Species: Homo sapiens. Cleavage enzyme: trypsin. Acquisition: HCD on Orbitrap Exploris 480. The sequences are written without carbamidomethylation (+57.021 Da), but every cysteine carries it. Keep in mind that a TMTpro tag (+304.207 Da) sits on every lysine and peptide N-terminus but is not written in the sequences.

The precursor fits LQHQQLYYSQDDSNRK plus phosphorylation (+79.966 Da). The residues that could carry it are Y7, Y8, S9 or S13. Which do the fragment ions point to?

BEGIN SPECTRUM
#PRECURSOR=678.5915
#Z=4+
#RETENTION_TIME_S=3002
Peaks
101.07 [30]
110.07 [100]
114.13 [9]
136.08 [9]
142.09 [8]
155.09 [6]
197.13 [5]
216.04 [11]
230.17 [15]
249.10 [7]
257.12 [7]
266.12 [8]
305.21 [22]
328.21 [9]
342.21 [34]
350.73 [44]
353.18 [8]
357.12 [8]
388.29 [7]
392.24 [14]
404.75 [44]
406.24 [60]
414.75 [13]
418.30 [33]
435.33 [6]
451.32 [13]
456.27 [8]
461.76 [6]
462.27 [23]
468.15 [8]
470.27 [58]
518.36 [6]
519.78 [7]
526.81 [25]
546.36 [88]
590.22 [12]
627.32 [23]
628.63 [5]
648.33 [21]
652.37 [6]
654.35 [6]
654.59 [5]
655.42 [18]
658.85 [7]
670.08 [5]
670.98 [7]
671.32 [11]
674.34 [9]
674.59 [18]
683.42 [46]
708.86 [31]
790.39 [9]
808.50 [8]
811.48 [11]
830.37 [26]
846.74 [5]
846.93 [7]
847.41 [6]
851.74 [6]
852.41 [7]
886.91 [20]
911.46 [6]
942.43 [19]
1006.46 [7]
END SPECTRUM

Agreement with b7++ at 648.33 and y9++ at 708.86 is found for Y7 but not for Y8. Y7, not S9, is consistent with y8++ at 627.32, b7++ at 648.33 and y9++ at 708.86. A modification at Y7 accounts for y4++ at 404.75, y5++ at 462.27 and y9++ at 708.86, whereas one at S13 does not. The position is Y7, as in LQHQQLY(+79.97)YSQDDSNRK.

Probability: 98%
Fragment matches: 451.32 -> y1 | 808.50 -> y4 | 404.75 -> y4++ | 462.27 -> y5++ | 519.78 -> y6++ | 627.32 -> y8++ | 708.86 -> y9++ | 830.37 -> y10++ | 886.91 -> y11++ | 418.30 -> b1 | 546.36 -> b2 | 683.42 -> b3 | 342.21 -> b3++ | 811.48 -> b4 | 406.24 -> b4++ | 470.27 -> b5++ | 526.81 -> b6++ | 648.33 -> b7++ | 942.43 -> y12-NH3++ | 1006.46 -> y13-NH3++ | 461.76 -> b5-NH3++ | 518.36 -> a2 | 655.42 -> a3 | 674.34 -> p-NH3++++ | 257.12 -> int(QQ) | 266.12 -> int(QH) | 357.12 -> int(LY(+79.97)) | 101.07 -> imm Q | 110.07 -> imm H | 136.08 -> imm Y | 216.04 -> imm Y(ph) | 305.21 -> cleaved tag | 674.59 -> p-NH3++++ isotope